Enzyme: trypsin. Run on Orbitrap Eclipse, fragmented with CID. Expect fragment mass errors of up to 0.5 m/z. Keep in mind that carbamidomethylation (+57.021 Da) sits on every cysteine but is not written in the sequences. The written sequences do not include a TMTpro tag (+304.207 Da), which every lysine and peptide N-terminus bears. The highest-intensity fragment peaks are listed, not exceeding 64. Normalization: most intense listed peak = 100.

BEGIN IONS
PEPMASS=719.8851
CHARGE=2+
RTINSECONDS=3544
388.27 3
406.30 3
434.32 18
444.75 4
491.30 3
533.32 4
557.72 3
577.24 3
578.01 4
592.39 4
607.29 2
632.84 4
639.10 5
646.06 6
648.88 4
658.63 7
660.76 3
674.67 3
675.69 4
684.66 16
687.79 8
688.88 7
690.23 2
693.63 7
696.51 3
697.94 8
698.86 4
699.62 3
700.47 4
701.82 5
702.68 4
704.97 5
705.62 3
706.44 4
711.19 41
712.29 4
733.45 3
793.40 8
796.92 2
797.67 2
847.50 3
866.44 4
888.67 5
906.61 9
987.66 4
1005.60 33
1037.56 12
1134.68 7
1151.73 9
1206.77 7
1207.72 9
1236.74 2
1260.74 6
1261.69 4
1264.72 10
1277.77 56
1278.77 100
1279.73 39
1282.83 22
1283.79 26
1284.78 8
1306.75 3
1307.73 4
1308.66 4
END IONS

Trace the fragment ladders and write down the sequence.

A precursor at m/z 719.8851 with charge 2+ means a neutral mass of 1437.756 Da.

y series from the C-terminal end, starting value H2O + H+ (19.018):
y(n) 533.32: +514.30 = a gap (residues unknown)
y(n) 733.45: +200.13 = a gap that may be A + E, or L/I + S, or T + V (this step gives no order)
y(n) 847.50: +114.05 = N
y(n) 1005.60: +158.10 = a gap that may be A + S, or G + T (this step gives no order)
From the final y ion to the full peptide (MH+): 433.16 = E with the terminal +304.21

b series read N-terminus first; origin at a proton (1.007):
b1 434.32: +433.31 = E with the terminal +304.21
b2 491.30: +56.98 = G
b3 592.39: +101.09 = T
b4 706.44: +114.05 = N
b5 793.40: +86.96 = S
b6 906.61: +113.21 = L/I
b7 1037.56: +130.95 = M
b8 1151.73: +114.17 = N
b9 1264.72: +112.99 = L/I
Last b ion to MH+ minus water: 156.03 = R

Spectrum assigned to EGTNSLMNLR (calc. 1437.757 Da). The mass differences alone cannot distinguish L from I.

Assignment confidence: 99%
Labelled peaks: {"y4": 533.32, "y6": 733.45, "y7": 847.50, "y9": 1005.60, "b1": 434.32, "b2": 491.30, "b3": 592.39, "b4": 706.44, "b5": 793.40, "b6": 906.61, "b7": 1037.56, "b8": 1151.73, "b9": 1264.72, "y9-H2O": 987.66, "b8-NH3": 1134.68, "a1": 406.30, "a9": 1236.74, "parent-H2O^2": 711.19}